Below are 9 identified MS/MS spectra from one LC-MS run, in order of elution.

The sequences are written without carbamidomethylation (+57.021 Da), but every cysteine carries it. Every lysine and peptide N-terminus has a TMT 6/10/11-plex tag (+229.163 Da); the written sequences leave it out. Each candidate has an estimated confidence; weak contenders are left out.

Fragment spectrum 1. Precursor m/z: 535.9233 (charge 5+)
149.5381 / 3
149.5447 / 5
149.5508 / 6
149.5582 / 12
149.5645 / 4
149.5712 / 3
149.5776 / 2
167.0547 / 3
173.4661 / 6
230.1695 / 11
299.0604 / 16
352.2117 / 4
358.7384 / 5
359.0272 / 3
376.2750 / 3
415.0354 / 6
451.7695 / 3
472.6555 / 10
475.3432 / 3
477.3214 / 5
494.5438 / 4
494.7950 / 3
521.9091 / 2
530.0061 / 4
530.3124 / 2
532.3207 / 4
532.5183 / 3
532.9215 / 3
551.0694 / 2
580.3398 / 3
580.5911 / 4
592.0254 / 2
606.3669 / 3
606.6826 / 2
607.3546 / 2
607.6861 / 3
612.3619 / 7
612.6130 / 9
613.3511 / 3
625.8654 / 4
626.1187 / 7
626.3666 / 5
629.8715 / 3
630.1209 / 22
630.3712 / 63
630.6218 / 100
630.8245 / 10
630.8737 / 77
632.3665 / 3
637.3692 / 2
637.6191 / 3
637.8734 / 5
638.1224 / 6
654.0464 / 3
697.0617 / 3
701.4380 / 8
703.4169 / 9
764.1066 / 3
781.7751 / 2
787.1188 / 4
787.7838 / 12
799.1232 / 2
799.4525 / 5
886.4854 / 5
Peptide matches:
1. KEGEGEGDKKPEVK, 90%
Error: -2.9 ppm
Intensity explained: 13%
Backbone bonds with an ion: 8 of 13
Protein match: Polyadenylate-binding protein (CTHT_0042990, G0SAP2)
Position in protein: 411-424
Taxon: Chaetomium thermophilum
Peak assignments: 230.1695 -> intact tag | 358.7384 -> b2++ | 376.2750 -> y1 | 451.7695 -> b4++ | 472.6555 -> y6+++ | 475.3432 -> y2 | 530.0061 -> y8+++ | 532.3207 -> prec-H2O^5 | 532.5183 -> prec-NH3^5 | 592.0254 -> y10+++ | 630.8245 -> b8++ | 654.0464 -> y12+++ | 697.0617 -> y13+++ | 701.4380 -> y4

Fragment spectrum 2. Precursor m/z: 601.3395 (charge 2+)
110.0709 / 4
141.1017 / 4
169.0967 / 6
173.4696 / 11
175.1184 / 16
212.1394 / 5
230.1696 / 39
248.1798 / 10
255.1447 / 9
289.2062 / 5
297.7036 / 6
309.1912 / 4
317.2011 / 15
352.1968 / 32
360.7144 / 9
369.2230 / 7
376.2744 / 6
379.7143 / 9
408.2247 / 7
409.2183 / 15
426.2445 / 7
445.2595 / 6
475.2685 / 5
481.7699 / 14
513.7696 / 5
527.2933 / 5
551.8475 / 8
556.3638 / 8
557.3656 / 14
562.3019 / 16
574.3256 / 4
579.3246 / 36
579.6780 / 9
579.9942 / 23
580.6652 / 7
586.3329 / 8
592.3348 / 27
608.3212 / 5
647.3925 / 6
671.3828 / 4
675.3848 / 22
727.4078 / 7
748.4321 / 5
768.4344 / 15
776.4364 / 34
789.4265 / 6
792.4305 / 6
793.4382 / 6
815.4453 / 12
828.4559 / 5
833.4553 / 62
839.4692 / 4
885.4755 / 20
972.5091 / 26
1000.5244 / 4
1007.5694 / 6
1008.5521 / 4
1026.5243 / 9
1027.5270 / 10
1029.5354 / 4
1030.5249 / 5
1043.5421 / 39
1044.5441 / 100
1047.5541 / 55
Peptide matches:
1. SGTSLTGPPR, 99%
Error: -1.7 ppm
Intensity explained: 41%
Backbone bonds with an ion: 8 of 9
Protein match: Uncharacterized protein (CTHT_0052250, G0SDL9)
Position in protein: 257-266
Taxon: Chaetomium thermophilum
Peak assignments: 175.1184 -> y1 | 230.1696 -> intact tag | 255.1447 -> y2-NH3 | 289.2062 -> a1 | 317.2011 -> b1 | 352.1968 -> y3-NH3 | 369.2230 -> y3 | 409.2183 -> y4-NH3 | 426.2445 -> y4 | 475.2685 -> b3 | 527.2933 -> y5 | 562.3019 -> b4 | 592.3348 -> prec-H2O++ | 647.3925 -> a5 | 675.3848 -> b5 | 727.4078 -> y7 | 776.4364 -> b6 | 815.4453 -> b7-H2O | 828.4559 -> y8 | 833.4553 -> b7 | 885.4755 -> y9

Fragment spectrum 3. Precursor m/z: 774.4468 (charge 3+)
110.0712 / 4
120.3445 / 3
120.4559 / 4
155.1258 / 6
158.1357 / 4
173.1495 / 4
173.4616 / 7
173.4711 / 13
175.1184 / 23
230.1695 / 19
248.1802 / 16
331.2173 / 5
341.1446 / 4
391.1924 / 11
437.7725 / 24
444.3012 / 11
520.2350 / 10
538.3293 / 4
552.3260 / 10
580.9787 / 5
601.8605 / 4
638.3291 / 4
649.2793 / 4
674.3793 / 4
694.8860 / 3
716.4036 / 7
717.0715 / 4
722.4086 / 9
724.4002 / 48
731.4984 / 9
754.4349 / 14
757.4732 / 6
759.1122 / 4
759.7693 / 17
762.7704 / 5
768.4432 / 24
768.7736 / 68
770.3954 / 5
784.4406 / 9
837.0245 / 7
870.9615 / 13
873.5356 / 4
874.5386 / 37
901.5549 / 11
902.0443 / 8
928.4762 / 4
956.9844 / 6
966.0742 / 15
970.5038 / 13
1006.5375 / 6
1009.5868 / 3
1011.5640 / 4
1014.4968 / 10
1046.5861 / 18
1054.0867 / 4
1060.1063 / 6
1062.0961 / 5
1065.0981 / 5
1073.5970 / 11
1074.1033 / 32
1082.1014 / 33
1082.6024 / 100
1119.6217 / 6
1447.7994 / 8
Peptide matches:
1. AKTDTQVLKEESER, 99%
Error: -0.9 ppm
Intensity explained: 47%
Backbone bonds with an ion: 10 of 13
Protein match: Uncharacterized protein (CTHT_0009570, G0S0C9)
Position in protein: 98-111
Taxon: Chaetomium thermophilum
Peak assignments: 175.1184 -> y1 | 230.1695 -> intact tag | 391.1924 -> y3 | 437.7725 -> b4++ | 520.2350 -> y4 | 552.3260 -> b6++ | 601.8605 -> b7++ | 649.2793 -> y5 | 674.3793 -> y13+++ | 724.4002 -> y10++ | 768.4432 -> prec-H2O+++ | 768.7736 -> prec-NH3+++ | 837.0245 -> b9++ | 874.5386 -> b4 | 901.5549 -> b10++ | 966.0742 -> b11++ | 1006.5375 -> y6 | 1009.5868 -> b12++ | 1065.0981 -> b13-H2O++ | 1074.1033 -> b13++ | 1119.6217 -> y7 | 1447.7994 -> y10

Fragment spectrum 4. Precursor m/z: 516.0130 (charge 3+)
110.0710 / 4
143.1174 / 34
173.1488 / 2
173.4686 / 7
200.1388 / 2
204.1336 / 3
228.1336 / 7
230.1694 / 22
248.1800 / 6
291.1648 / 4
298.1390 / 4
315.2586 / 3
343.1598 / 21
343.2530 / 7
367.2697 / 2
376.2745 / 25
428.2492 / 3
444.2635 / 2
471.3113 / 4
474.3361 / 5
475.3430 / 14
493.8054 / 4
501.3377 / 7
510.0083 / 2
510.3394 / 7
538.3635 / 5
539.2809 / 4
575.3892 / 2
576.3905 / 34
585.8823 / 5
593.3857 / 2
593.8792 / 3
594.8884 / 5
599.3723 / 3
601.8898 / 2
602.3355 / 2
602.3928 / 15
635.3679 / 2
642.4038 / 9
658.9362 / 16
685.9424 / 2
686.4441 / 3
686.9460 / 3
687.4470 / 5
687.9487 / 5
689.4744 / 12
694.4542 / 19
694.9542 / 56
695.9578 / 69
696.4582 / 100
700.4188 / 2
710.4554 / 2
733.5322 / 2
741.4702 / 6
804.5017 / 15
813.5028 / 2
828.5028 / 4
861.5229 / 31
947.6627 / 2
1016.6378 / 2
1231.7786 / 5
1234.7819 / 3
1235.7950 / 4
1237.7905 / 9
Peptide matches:
1. LQQTLKK, 90%
Error: -3.3 ppm
Intensity explained: 17%
Backbone bonds with an ion: 6 of 6
Protein match: Nascent polypeptide-associated complex subunit beta (CTHT_0014390, G0S1Q0)
Position in protein: 79-85
Taxon: Chaetomium thermophilum
Peak assignments: 230.1694 -> intact tag | 315.2586 -> a1 | 343.2530 -> b1 | 367.2697 -> y2++ | 376.2745 -> y1 | 471.3113 -> b2 | 474.3361 -> y4++ | 510.0083 -> prec-H2O+++ | 510.3394 -> prec-NH3+++ | 538.3635 -> y5++ | 585.8823 -> b6++ | 593.3857 -> y6-H2O++ | 593.8792 -> y6-NH3++ | 599.3723 -> b3 | 602.3928 -> y6++ | 700.4188 -> b4 | 733.5322 -> y2 | 813.5028 -> b5 | 947.6627 -> y4

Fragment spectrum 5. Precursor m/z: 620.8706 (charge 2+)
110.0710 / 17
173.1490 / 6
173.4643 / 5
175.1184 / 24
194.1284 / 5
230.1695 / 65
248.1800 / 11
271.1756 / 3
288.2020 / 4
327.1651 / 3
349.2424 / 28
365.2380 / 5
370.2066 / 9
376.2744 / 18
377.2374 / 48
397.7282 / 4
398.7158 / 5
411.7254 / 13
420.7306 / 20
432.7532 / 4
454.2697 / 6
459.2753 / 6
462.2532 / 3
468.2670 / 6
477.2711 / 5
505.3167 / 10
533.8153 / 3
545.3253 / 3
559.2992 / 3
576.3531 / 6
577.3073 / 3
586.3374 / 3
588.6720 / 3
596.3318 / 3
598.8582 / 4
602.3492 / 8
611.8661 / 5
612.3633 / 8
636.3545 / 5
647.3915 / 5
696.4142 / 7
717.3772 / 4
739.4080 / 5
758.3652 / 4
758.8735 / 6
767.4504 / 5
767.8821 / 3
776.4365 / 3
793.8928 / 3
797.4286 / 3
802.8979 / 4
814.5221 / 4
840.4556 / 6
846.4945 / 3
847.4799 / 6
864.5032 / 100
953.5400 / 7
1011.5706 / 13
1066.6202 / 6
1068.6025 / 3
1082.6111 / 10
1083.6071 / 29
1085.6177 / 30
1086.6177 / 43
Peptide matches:
1. FPAGHTIIR, 99%
Error: -2.0 ppm
Intensity explained: 60%
Backbone bonds with an ion: 8 of 8
Protein match: cAMP-dependent protein kinase regulatory subunit (CTHT_0052350, G0SDM9)
Position in protein: 285-293
Taxon: Chaetomium thermophilum
Peak assignments: 110.0710 -> immonium H | 175.1184 -> y1 | 230.1695 -> intact tag | 271.1756 -> y2-NH3 | 288.2020 -> y2 | 349.2424 -> a1 | 370.2066 -> b5++ | 377.2374 -> b1 | 411.7254 -> b6-H2O++ | 420.7306 -> b6++ | 432.7532 -> y8++ | 468.2670 -> b7-H2O++ | 477.2711 -> b7++ | 533.8153 -> b8++ | 545.3253 -> b3 | 577.3073 -> int PAGHTI | 602.3492 -> b4 | 611.8661 -> prec-H2O++ | 612.3633 -> prec-NH3++ | 696.4142 -> y6 | 739.4080 -> b5 | 767.4504 -> y7 | 840.4556 -> b6 | 846.4945 -> y8-H2O | 847.4799 -> y8-NH3 | 864.5032 -> y8 | 953.5400 -> b7 | 1066.6202 -> b8

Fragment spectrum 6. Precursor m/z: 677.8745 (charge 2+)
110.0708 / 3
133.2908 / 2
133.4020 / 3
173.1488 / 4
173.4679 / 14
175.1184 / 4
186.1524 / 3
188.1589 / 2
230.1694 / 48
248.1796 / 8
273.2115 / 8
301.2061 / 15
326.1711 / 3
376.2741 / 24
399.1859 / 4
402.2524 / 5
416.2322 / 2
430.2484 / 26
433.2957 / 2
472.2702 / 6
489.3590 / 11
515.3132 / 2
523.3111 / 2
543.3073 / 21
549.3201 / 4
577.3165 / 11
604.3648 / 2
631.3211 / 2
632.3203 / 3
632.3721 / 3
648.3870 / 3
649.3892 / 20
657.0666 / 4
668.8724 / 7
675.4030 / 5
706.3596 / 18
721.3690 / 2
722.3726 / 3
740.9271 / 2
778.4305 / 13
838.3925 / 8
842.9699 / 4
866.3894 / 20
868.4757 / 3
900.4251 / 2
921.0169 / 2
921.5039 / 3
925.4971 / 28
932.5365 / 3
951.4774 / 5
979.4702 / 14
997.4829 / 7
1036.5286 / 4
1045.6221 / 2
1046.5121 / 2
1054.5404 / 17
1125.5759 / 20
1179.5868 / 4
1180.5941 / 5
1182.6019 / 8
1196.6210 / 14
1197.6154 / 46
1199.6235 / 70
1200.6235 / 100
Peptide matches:
1. AEFECLK, 99%
Error: -1.7 ppm
Intensity explained: 43%
Backbone bonds with an ion: 6 of 6
Protein match: Acetyl-CoA hydrolase (CTHT_0015140, G0S1X1)
Position in protein: 487-493
Taxon: Chaetomium thermophilum
Peak assignments: 230.1694 -> intact tag | 273.2115 -> a1 | 301.2061 -> b1 | 376.2741 -> y1 | 402.2524 -> a2 | 430.2484 -> b2 | 489.3590 -> y2 | 549.3201 -> a3 | 577.3165 -> b3 | 649.3892 -> y3 | 668.8724 -> prec-H2O++ | 706.3596 -> b4 | 778.4305 -> y4 | 838.3925 -> a5 | 866.3894 -> b5 | 925.4971 -> y5 | 951.4774 -> a6 | 979.4702 -> b6 | 1036.5286 -> y6-H2O | 1054.5404 -> y6

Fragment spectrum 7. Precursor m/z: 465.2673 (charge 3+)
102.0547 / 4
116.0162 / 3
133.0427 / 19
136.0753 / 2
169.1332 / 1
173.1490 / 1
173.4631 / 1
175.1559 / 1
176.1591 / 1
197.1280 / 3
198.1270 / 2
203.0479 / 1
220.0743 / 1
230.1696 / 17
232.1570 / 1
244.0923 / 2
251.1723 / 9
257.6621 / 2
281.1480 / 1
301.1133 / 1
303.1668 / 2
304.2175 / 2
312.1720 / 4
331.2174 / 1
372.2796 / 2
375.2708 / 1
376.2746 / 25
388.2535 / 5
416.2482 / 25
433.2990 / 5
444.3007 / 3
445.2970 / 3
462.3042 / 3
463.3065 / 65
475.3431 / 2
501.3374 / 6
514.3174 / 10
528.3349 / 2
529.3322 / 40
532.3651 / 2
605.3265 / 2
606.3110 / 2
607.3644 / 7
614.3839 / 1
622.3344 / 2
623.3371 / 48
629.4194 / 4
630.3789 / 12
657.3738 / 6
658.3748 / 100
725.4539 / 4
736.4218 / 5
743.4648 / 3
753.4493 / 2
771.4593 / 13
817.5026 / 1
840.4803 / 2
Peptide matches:
1. WIEICSK, 99%
Error: -2.9 ppm
Intensity explained: 81%
Backbone bonds with an ion: 6 of 6
Protein match: Citrate synthase (CTHT_0008530, G0S029)
Position in protein: 466-472
Taxon: Chaetomium thermophilum
Peak assignments: 102.0547 -> immonium E | 133.0427 -> immonium C(cam) | 230.1696 -> intact tag | 232.1570 -> y2++ | 303.1668 -> y3-H2O++ | 312.1720 -> y3++ | 376.2746 -> y1 | 388.2535 -> a1 | 416.2482 -> b1 | 445.2970 -> y2-H2O | 463.3065 -> y2 | 501.3374 -> a2 | 529.3322 -> b2 | 605.3265 -> y3-H2O | 606.3110 -> y3-NH3 | 623.3371 -> y3 | 630.3789 -> a3 | 658.3748 -> b3 | 736.4218 -> y4 | 743.4648 -> a4 | 753.4493 -> b4-H2O | 771.4593 -> b4

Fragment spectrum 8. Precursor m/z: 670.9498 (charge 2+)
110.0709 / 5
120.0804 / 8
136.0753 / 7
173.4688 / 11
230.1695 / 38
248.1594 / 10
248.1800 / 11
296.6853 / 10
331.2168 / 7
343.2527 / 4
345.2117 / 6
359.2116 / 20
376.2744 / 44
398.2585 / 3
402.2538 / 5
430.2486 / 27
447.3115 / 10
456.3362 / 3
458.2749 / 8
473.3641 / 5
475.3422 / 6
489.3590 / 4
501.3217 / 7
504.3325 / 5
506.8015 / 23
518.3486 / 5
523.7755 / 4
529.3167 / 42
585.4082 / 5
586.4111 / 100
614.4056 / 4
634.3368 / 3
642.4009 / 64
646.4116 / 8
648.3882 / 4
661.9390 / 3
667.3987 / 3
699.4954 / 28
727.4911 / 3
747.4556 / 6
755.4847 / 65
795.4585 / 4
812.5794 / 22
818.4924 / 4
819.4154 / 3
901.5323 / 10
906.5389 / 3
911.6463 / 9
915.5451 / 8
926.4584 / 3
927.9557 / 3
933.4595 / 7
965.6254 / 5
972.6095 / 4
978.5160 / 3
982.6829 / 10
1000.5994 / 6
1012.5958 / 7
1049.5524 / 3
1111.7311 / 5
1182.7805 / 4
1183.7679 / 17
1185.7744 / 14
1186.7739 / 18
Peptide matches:
1. EAVLLPIK, 99%
Error: +0.4 ppm
Intensity explained: 63%
Backbone bonds with an ion: 7 of 7
Protein match: vesicle-fusing ATPase (CTHT_0018520, G0S2U5)
Position in protein: 149-156
Taxon: Chaetomium thermophilum
Peak assignments: 230.1695 -> intact tag | 331.2168 -> a1 | 359.2116 -> b1 | 376.2744 -> y1 | 402.2538 -> a2 | 430.2486 -> b2 | 489.3590 -> y2 | 501.3217 -> a3 | 529.3167 -> b3 | 586.4111 -> y3 | 614.4056 -> a4 | 642.4009 -> b4 | 661.9390 -> prec-H2O++ | 699.4954 -> y4 | 727.4911 -> a5 | 755.4847 -> b5 | 812.5794 -> y5 | 911.6463 -> y6 | 965.6254 -> b7 | 982.6829 -> y7
Further peaks fit a co-eluting peptide: EFQNANLAVFSNAK/3 at m/z 671.04, with 447.3115 -> y2 | 634.3368 -> b3 | 648.3882 -> y4 | 795.4585 -> y5 | 819.4154 -> b5 | 933.4595 -> b6

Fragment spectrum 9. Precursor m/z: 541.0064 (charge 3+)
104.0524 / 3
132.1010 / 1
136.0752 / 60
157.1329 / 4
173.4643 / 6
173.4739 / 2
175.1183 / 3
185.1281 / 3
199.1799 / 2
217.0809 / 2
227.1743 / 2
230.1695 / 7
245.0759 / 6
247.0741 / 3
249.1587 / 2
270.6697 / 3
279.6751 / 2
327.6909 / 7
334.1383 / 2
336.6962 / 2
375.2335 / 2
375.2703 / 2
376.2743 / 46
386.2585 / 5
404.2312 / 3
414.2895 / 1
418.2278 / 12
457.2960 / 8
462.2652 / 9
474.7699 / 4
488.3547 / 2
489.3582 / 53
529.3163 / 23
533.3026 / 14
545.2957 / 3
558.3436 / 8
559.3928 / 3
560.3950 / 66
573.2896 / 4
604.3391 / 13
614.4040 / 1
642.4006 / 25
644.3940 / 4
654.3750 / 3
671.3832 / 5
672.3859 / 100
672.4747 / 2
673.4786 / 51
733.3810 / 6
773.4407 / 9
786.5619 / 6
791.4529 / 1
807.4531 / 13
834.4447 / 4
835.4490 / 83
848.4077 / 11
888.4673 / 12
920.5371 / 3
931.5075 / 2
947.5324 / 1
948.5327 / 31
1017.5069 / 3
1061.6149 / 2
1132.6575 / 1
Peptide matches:
1. GVATNYLLALK, 99%
Error: -2.6 ppm
Intensity explained: 72%
Backbone bonds with an ion: 9 of 10
Protein match: NADPH--cytochrome P450 reductase (cprA, G0S5R5)
Position in protein: 598-608
Taxon: Chaetomium thermophilum
Peak assignments: 136.0752 -> immonium Y | 157.1329 -> int LA-CO | 185.1281 -> int LA | 199.1799 -> int LL-CO | 227.1743 -> int LL | 230.1695 -> intact tag | 376.2743 -> y1 | 386.2585 -> b2 | 457.2960 -> b3 | 489.3582 -> y2 | 558.3436 -> b4 | 560.3950 -> y3 | 644.3940 -> a5 | 654.3750 -> b5-H2O | 672.3859 -> b5 | 673.4786 -> y4 | 786.5619 -> y5 | 807.4531 -> a6 | 835.4490 -> b6 | 920.5371 -> a7 | 931.5075 -> b7-NH3 | 948.5327 -> b7 | 1061.6149 -> b8 | 1132.6575 -> b9
Further peaks fit a co-eluting peptide: AIDLMDEAASSLR/3 at m/z 540.95, with 175.1183 -> y1 | 375.2335 -> y3 | 414.2895 -> b2 | 462.2652 -> y4 | 529.3163 -> b3 | 533.3026 -> y5 | 604.3391 -> y6 | 642.4006 -> b4 | 733.3810 -> y7 | 773.4407 -> b5 | 848.4077 -> y8 | 888.4673 -> b6 | 1017.5069 -> b7

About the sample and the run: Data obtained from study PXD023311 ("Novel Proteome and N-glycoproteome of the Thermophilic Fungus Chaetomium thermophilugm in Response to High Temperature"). In terms of species, the sample is from Thermochaetoides thermophila. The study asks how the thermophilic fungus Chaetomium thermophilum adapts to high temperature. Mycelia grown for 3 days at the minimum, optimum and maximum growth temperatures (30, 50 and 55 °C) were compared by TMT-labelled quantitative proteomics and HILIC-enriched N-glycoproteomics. Conditions of this sample: strain: CGMCC 3.17990; material: mycelium; medium: CCM medium; time: 3 days growth; temperature: 30, 50 and 55 °C mixed in one TMT set; fraction: 14. Digestion enzyme: trypsin. Measured on Q Exactive Plus (HCD).